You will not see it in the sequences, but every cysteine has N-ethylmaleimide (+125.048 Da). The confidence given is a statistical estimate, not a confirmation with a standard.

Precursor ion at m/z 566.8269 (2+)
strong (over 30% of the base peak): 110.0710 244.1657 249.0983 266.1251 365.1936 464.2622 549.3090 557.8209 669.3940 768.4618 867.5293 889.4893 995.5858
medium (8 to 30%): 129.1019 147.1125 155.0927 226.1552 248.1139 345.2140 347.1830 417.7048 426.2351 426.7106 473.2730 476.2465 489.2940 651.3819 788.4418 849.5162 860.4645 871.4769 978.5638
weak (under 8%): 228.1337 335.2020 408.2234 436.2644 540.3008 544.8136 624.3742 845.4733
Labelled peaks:
ion	m/z
y1 +K	147.1125
y2 +P	244.1657
y3 +T	345.2140
y5 +GA	473.2730
y7 +PV	669.3940
y7^2	335.2020
y8 +V	768.4618
y9 +V	867.5293
y10 +Q	995.5858
b2 +HQ	266.1251
b3 +V	365.1936
b4 +V	464.2622
b8	788.4418
b9 +T	889.4893
y1-H2O	129.1019
y2-H2O	226.1552
y5-H2O^2	228.1337
y7-H2O	651.3819
y9-H2O	849.5162
y10-NH3	978.5638
y10-H2O^2	489.2940
b2-H2O	248.1139
b2-NH3	249.0983
b3-H2O	347.1830
b9-H2O	871.4769
a4	436.2644
precursor-H2O^2	557.8209
internal-PVGAT	426.2351
imm. H	110.0710
Best candidate: HQVVPVGATPK
Assignment confidence: 0.99
Modified residues: none
Mass error: -0.7 ppm
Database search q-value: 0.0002
Precursor neutral mass: 1131.639 Da
Order taken from the database: P5-V6, G7-A8

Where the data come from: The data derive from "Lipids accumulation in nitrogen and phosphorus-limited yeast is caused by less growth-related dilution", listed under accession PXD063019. Organisms in this study: Yarrowia lipolytica and Rhodotorula toruloides. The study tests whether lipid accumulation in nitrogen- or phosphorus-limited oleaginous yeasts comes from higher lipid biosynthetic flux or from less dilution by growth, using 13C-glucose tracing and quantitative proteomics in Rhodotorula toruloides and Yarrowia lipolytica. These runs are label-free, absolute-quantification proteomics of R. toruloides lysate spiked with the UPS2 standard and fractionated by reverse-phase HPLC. Enzymatic digestion was performed using trypsin. For these spectra the fragmentation method was HCD.